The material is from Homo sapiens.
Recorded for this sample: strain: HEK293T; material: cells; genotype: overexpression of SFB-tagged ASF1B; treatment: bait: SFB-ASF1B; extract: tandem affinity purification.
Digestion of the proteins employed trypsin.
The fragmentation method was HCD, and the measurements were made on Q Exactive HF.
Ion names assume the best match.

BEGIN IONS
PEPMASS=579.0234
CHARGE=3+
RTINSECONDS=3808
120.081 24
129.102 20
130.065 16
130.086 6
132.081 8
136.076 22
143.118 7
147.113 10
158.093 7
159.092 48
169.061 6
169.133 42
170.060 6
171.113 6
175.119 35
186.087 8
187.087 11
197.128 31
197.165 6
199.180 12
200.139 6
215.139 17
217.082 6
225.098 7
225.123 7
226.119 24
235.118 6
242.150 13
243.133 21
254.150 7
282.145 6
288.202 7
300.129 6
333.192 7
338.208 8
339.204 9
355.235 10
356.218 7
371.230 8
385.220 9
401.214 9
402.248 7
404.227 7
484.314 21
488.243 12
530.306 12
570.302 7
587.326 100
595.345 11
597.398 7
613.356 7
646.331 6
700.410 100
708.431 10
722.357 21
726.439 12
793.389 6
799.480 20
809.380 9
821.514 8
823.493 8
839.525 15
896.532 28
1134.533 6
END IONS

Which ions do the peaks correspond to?
m/z 143.118: internal IG-CO
m/z 158.093: y1-NH3
m/z 169.133: internal PV-CO
m/z 171.113: internal IG
m/z 175.119: y1
m/z 186.087: internal GQ
m/z 197.128: internal PV
m/z 215.139: a2
m/z 225.123: b2-H2O
m/z 243.133: b2
m/z 288.202: y2
m/z 300.129: internal GQN
m/z 338.208: b3-H2O
m/z 356.218: b3
m/z 371.230: internal LKE
m/z 385.220: y3-NH3
m/z 402.248: y3
m/z 484.314: b4
m/z 530.306: y4
m/z 570.302: y5-NH3
m/z 587.326: y5
m/z 595.345: b5-H2O
m/z 613.356: b5
m/z 700.410: y6
m/z 708.431: b6-H2O
m/z 726.439: b6
m/z 799.480: y7
m/z 821.514: b7-H2O
m/z 839.525: b7
m/z 896.532: y8

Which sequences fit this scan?
ELLKELLPVIGQNLR (0.99)
Another precursor seems to contribute: EGLEAWPQLLQLLQHSTHSPHSPER [z=5] - y3 401.214, y4 488.243, y6 722.357, y10 1134.533